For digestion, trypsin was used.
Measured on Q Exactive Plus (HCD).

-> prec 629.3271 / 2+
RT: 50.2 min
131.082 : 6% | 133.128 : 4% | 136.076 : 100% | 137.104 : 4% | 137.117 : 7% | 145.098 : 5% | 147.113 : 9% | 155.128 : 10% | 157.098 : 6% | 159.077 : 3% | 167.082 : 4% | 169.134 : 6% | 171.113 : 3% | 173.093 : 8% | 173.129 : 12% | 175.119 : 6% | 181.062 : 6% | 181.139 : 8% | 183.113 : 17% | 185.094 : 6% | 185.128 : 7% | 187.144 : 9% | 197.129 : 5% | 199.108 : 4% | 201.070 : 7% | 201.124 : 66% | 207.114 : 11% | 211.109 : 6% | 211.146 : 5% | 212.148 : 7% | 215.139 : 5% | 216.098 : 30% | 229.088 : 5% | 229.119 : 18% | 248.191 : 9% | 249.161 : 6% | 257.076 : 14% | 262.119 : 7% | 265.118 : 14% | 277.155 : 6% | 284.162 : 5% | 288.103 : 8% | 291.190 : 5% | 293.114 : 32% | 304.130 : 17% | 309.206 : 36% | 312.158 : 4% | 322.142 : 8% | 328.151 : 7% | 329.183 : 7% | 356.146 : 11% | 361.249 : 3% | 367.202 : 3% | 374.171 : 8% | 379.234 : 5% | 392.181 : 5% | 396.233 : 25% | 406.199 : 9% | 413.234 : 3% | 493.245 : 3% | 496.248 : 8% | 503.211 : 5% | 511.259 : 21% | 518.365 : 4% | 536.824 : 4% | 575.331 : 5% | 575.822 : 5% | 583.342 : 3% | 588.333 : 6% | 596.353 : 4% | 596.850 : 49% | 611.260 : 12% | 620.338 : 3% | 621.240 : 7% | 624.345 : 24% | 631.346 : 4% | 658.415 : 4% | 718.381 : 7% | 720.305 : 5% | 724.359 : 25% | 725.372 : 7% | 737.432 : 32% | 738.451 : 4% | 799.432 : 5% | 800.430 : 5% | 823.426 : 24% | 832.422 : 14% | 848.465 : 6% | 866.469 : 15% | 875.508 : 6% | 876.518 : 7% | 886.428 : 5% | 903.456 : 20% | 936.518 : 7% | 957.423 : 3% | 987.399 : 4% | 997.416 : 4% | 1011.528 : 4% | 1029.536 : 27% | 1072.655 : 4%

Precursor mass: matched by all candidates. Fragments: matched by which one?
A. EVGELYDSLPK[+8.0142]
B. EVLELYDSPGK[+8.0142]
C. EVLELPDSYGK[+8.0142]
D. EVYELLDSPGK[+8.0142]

D, sequence EVYELLDSPGK[+8.0142]. The number of matched b and y ions is 4 for A, 7 for B, 4 for C and 11 for D.

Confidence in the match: 0.99
Marked peaks: y(1) = 155.128, y(2) = 212.148, y(3) = 309.206, y(4) = 396.233, y(5) = 511.259, y(6) = 624.345, y(7) = 737.432, y(8) = 866.469, y(9) = 1029.536, b(2) = 229.119, b(3) = 392.181, y(1)-H2O = 137.117, y(3)-H2O = 291.190, y(5)-H2O = 493.245, y(8)-H2O = 848.465, y(9)-H2O = 1011.528, b(2)-H2O = 211.109, b(3)-H2O = 374.171, b(4)-H2O = 503.211, a(2) = 201.124, YEL internal = 406.199, immonium Y = 136.076